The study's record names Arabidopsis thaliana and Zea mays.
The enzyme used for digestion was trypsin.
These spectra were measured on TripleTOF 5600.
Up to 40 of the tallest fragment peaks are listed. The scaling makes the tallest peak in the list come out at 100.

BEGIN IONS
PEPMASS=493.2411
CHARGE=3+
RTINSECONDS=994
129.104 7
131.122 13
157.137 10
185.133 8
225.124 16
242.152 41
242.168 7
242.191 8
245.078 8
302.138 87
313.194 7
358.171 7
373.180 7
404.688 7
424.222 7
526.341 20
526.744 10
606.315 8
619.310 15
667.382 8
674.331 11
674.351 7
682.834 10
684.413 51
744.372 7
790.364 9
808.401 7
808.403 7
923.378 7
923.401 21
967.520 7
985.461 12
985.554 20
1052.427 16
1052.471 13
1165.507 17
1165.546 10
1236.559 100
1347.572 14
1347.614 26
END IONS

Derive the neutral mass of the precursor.
First m/z − 1.00728, then × 3: 1476.701 Da.

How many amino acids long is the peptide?
Its length is 13 residues.

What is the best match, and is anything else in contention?
- LQALEDSDSKKED - almost certain

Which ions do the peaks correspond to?
y11 1236.559
b2 242.152
y8 923.401
y10 1165.507
b2-NH3 225.124
y9 1052.427
y12-NH3 1347.572
y12-NH3^2 674.331
AL-CO internal 157.137
y9^2 526.744
y12^2 682.834
y7-H2O 790.364
y5 606.315
AL internal 185.133
y2-H2O 245.078
b3 313.194
y7 808.401
y3-H2O 373.180
y7^2 404.688